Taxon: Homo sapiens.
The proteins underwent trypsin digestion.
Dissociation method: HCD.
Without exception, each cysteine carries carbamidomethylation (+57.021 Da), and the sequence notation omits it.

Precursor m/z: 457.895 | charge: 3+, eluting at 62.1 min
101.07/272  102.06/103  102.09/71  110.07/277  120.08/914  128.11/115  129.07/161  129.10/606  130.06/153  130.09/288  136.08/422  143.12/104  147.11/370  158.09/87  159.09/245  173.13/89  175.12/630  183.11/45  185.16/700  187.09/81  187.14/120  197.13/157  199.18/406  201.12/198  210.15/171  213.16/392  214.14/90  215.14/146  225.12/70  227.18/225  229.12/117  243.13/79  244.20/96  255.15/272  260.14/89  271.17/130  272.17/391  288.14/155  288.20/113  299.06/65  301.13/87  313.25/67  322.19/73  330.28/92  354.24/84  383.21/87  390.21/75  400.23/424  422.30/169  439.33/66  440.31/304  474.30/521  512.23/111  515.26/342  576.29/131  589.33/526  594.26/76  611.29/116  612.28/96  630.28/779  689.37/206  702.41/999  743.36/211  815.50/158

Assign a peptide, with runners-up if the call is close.
1. GATWNVLDDQPR (0.99)

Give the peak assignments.
| m/z | ion |
|---|---|
| 101.07 | a2 |
| 129.07 | b2 |
| 158.09 | y1-NH3 |
| 159.09 | immonium W |
| 175.12 | y1 |
| 255.15 | y2-NH3 |
| 272.17 | y2 |
| 383.21 | y3-NH3 |
| 400.23 | y3 |
| 512.23 | b5-H2O |
| 515.26 | y4 |
| 611.29 | b6-H2O |
| 630.28 | y5 |
| 743.36 | y6 |

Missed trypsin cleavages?
Missed cleavages: none.

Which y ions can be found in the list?
y1, y2, y3, y4, y5 and y6.

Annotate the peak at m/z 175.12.
The peak at m/z 175.12 is y1: the last residue (R), charge 1+.

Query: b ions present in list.
b2.